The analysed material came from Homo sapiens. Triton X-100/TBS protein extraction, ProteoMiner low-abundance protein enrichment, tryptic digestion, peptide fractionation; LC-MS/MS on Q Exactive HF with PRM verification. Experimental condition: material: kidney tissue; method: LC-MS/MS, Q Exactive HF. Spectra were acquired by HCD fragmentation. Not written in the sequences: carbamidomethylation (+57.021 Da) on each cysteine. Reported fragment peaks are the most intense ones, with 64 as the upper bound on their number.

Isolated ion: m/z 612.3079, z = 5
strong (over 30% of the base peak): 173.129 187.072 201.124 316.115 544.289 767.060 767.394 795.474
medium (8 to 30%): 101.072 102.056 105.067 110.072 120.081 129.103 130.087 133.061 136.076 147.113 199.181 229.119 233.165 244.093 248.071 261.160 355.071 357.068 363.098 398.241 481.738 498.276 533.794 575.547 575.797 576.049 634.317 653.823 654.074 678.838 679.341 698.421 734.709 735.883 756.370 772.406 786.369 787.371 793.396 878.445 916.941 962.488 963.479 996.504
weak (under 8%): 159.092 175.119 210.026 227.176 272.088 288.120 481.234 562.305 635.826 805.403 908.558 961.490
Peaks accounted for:
147.113 y1 +K
544.289 y4 +PNW
756.370 y6 +PD
916.941 y15++
734.709 y19+++
767.060 y20+++ +P
805.403 y21+++ +D
201.124 b2 +SL
129.103 y1-H2O
130.087 y1-NH3
173.129 a2
101.072 Q immonium
102.056 E immonium
110.072 H immonium
120.081 F immonium
159.092 W immonium
767.394 y20+++ iso1
Best candidate: SLLDQSDPGLAKPQHVTETFHPDPNWK
Certainty: fairly confident, 90%
Calculated mass: 3056.4992 Da; Precursor mass error: +1.3 ppm; Bond coverage: 8 of 26; Protein: TNF receptor-associated factor 4 (TRAF4, Q9BUZ4); Protein's organism: Homo sapiens; Neutral mass: 3056.503 Da; Stretches of unproven order: S1-L2, L3-S6, G9-K12, P13-H21, P22-D23, P24-W26